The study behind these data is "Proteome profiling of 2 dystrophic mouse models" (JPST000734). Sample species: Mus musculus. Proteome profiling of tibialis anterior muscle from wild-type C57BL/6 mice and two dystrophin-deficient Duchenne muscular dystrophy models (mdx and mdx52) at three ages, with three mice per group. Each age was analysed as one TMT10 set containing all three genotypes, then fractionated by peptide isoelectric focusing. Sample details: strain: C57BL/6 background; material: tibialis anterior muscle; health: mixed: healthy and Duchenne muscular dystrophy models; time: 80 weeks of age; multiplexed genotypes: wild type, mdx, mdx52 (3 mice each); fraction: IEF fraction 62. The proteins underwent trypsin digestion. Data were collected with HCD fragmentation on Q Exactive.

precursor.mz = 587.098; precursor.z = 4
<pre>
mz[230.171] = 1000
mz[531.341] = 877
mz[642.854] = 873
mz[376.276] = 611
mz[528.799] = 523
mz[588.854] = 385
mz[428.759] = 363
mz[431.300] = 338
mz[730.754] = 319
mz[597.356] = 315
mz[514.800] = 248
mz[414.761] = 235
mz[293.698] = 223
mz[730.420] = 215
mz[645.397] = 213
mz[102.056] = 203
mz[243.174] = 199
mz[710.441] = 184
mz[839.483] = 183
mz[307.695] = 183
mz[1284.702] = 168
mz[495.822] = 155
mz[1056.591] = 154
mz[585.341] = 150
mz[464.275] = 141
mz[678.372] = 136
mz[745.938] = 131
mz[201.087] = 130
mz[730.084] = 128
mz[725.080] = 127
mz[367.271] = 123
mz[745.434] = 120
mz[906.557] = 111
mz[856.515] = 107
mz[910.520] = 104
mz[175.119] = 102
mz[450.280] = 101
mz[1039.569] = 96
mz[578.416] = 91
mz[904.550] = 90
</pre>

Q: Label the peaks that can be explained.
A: 376.276 is y1+, 367.271 is y2++, 431.300 is y3++, 495.822 is y4++, 531.341 is y5++, 588.854 is y6++, 645.397 is y7++, 745.434 is y9++, 243.174 is b2++, 307.695 is b3++, 856.515 is b5+, 428.759 is b5++, 464.275 is b6++, 1056.591 is b7+, 528.799 is b7++, 585.341 is b8++, 1284.702 is b9+, 642.854 is b9++, 678.372 is b10++, 597.356 is b3-NH3+, 710.441 is b4-NH3+, 839.483 is b5-NH3+, 910.520 is b6-NH3+, 1039.569 is b7-NH3+, 201.087 is int EA, 102.056 is imm(E), 230.171 is intact tag, 745.938 is y9++ isotope

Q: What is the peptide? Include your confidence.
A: [TMT6plex]-VRELEAELDAEQK[TMT6plex]K[TMT6plex]
Conf.: confident, 99%

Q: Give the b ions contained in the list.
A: b2, b3, b5, b6, b7, b8, b9 and b10.

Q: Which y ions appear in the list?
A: y1, y2, y3, y4, y5, y6, y7 and y9.

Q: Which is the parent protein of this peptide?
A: Myosin-7B (Myh7b, A2AQP0), residues 1826 to 1839.

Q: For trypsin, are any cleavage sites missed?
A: Missed sites: 2, after R2 and K13.